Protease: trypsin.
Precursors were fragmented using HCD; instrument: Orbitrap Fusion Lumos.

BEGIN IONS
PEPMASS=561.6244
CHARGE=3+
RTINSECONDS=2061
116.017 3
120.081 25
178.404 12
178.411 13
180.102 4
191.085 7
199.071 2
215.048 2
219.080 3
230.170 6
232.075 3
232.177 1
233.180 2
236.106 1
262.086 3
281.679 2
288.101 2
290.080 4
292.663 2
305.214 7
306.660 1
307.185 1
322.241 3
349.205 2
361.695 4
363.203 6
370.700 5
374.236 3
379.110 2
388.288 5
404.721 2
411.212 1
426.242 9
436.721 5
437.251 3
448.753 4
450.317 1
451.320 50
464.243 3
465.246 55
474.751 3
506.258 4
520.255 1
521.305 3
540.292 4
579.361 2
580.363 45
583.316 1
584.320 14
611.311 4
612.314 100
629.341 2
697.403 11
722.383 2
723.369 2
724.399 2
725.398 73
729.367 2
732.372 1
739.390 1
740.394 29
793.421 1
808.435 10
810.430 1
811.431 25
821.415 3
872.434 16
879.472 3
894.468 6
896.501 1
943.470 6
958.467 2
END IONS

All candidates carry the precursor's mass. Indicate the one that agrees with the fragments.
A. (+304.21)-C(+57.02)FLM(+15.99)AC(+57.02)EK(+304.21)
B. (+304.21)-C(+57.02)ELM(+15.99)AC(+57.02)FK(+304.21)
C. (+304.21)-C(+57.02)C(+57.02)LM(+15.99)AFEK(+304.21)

A, peptide (+304.21)-C(+57.02)FLM(+15.99)AC(+57.02)EK(+304.21). Ion types: b and y; matched: 11 for A, 2 for B and 3 for C.

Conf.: 99%
Fragment annotation:
120.081 Imm-F
191.085 internal M(+15.99)A-CO
219.080 internal M(+15.99)A
232.075 internal AC(+57.02)
262.086 internal C(+57.02)E-CO
281.679 y(2)-H2O²⁺
290.080 internal C(+57.02)E
305.214 whole tag
361.695 y(3)-H2O²⁺
370.700 y(3)²⁺
379.110 internal M(+15.99)AC(+57.02)
437.251 a(1)
451.320 y(1)
465.246 b(1)
540.292 parent-CH4SO³⁺
580.363 y(2)
584.320 a(2)
612.314 b(2)
697.403 a(3)
722.383 y(3)-H2O
723.369 y(3)-NH3
725.398 b(3)
740.394 y(3)
793.421 y(4)-H2O
808.435 b(4)-CH4SO
811.431 y(4)
872.434 b(4)
879.472 b(5)-CH4SO
894.468 y(5)-CH4SO
943.470 b(5)
958.467 y(5)